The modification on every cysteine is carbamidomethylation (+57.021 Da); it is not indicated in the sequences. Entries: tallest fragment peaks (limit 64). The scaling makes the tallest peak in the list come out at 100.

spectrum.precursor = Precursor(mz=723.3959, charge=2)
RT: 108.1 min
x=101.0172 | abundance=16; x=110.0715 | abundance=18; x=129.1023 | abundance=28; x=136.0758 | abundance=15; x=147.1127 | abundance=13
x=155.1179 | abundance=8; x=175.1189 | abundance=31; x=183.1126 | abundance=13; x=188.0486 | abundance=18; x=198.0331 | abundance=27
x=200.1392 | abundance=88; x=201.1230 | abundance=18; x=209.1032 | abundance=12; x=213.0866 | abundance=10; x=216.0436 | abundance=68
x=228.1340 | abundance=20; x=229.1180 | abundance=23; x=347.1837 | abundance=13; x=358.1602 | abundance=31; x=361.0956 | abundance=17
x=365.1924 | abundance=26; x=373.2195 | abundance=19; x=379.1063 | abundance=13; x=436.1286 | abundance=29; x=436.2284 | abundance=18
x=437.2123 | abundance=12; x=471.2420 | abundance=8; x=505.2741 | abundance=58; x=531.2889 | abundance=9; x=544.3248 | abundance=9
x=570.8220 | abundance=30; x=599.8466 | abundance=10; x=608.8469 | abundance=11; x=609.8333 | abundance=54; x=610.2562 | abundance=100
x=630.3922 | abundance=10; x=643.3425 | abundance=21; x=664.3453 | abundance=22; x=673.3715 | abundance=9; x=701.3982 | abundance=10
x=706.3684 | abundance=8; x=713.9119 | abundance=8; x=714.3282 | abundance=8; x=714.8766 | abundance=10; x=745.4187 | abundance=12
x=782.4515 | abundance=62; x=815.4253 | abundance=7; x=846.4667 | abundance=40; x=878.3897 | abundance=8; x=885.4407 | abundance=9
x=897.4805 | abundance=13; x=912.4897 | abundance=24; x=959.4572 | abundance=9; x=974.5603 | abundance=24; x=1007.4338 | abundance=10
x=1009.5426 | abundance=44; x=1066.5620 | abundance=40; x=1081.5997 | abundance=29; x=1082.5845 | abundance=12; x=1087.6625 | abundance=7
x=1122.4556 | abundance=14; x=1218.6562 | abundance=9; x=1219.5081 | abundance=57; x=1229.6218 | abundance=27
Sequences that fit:
* NIHALDPQAIPTR (prob. 99%)
Mods: none
Elemental formula: C63H104N20O19
Theoretical neutral mass: 1444.7787 Da
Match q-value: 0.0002
Stretches of unproven order: N1-I2, P7-I10, P11-T12
Ions assigned:
ion	m/z
y1	175.1189
y3	373.2195
y7	782.4515
y8	897.4805
y10	1081.5997
y11	1218.6562
y11²⁺	609.8333
b2	228.1340
b3	365.1924
b4	436.2284
b6	664.3453
b3-H2O	347.1837
a2	200.1392
parent-NH3²⁺	714.8766
internal-HALD	437.2123
imm. H	110.0715

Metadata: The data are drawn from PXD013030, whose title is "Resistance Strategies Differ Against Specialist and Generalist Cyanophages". Sample conditions: organism: Synechococcus; treatment: uninfected. The protease here was trypsin. Mass spectrometer: Q Exactive. Fragmentation method: HCD.